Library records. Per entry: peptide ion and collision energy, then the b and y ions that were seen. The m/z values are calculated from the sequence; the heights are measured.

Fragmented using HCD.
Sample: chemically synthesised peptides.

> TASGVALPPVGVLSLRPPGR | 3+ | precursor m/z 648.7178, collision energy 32
	173.092=6 = b2
	175.119=2 = y1
	260.124=1 = b3
	317.146=3 = b4
	416.214=3 = b5
	426.246=4 = y4
	487.251=3 = b6
	600.335=2 = b7
	624.383=7 = y12++
	672.909=100 = y13++
	729.451=20 = y14++
	764.970=38 = y15++
	814.504=3 = y16++
	843.015=7 = y17++
	886.531=9 = y18++

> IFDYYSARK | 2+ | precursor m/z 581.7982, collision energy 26
	147.113=3 = y1
	261.160=32 = b2
	303.214=2 = y2
	374.251=5 = y3
	376.187=35 = b3
	394.208=8 = y6++
	451.722=25 = y7++
	461.283=24 = y4
	508.745=1 = b8++
	525.256=59 = y8++
	539.250=4 = b4
	624.346=41 = y5
	702.313=1 = b5
	787.410=37 = y6
	902.437=100 = y7
	1016.484=2 = b8
	1049.505=25 = y8

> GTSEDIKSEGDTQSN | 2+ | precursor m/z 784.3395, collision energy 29
	133.061=38 = y1
	159.076=20 = b2
	220.093=100 = y2
	246.108=12 = b3
	348.151=16 = y3
	375.151=10 = b4
	490.178=30 = b5
	603.262=31 = b6
	610.768=19 = b12++
	621.247=10 = y6
	674.797=25 = b13++
	718.313=30 = b14++
	731.357=12 = b7
	818.389=11 = b8
	837.322=12 = y8
	947.432=29 = b9
	965.417=34 = y9
	1078.501=15 = y10
	1119.480=37 = b11
	1193.528=18 = y11
	1220.528=30 = b12
	1348.586=33 = b13

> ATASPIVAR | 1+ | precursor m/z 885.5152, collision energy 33
	173.092=8 = b2
	175.119=100 = y1
	246.156=13 = y2
	331.161=32 = b4
	345.224=11 = y3
	428.214=32 = b5
	541.298=33 = b6
	555.361=36 = y5
	640.366=23 = b7

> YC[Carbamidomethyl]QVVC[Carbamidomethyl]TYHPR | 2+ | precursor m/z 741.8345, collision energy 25
	175.119=6 = y1
	272.172=68 = y2
	324.101=48 = b2
	409.231=26 = y3
	452.160=45 = b3
	466.724=3 = y7++
	551.228=42 = b4
	572.294=15 = y4
	580.287=20 = y9++
	650.297=16 = b5
	660.303=36 = y10++
	673.342=21 = y5
	810.327=2 = b6
	833.372=91 = y6
	911.375=3 = b7
	932.441=100 = y7
	1031.509=52 = y8
	1074.438=4 = b8
	1159.568=57 = y9
	1211.497=31 = b9

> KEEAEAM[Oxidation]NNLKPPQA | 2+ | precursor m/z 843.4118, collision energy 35
	218.114=4 = y2
	258.145=2 = b2
	315.166=30 = y3
	387.187=2 = b3
	412.219=100 = y4
	458.225=2 = b4
	540.314=6 = y5
	587.267=4 = b5
	658.304=4 = b6
	686.332=2 = b12++
	805.340=2 = b7
	919.383=1 = b8
	1033.426=2 = b9
	1099.556=1 = y10
	1146.510=3 = b10
	1274.604=4 = b11

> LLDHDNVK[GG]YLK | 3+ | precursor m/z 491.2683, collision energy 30
	147.113=43 = y1
	227.175=10 = b2
	240.134=2 = b4++
	260.197=28 = y2
	297.648=2 = b5++
	354.669=2 = b6++
	423.260=35 = y3
	479.261=5 = b4
	497.272=2 = y7++
	525.272=3 = b8++
	565.801=50 = y8++
	594.288=9 = b5
	606.804=3 = b9++
	623.315=74 = y9++
	665.398=48 = y4
	679.857=100 = y10++
	708.331=29 = b6
	764.466=8 = y5
	807.400=18 = b7
	878.509=12 = y6
	993.536=23 = y7
	1212.601=4 = b9

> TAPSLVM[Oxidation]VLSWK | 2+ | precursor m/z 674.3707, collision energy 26
	173.092=4 = b2
	420.224=6 = y3
	533.308=2 = y4
	588.328=100 = y10++
	623.847=2 = y11++
	632.377=1 = y5
	779.412=4 = y6
	878.480=6 = y7
	991.565=3 = y8
	1078.597=4 = y9
	1175.649=7 = y10

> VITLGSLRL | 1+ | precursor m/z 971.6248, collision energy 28
	288.203=10 = y2
	314.207=19 = b3
	401.287=20 = y3
	484.313=14 = b5
	488.319=12 = y4
	545.341=13 = y5
	571.345=25 = b6
	658.425=17 = y6
	684.429=20 = b7
	840.530=100 = b8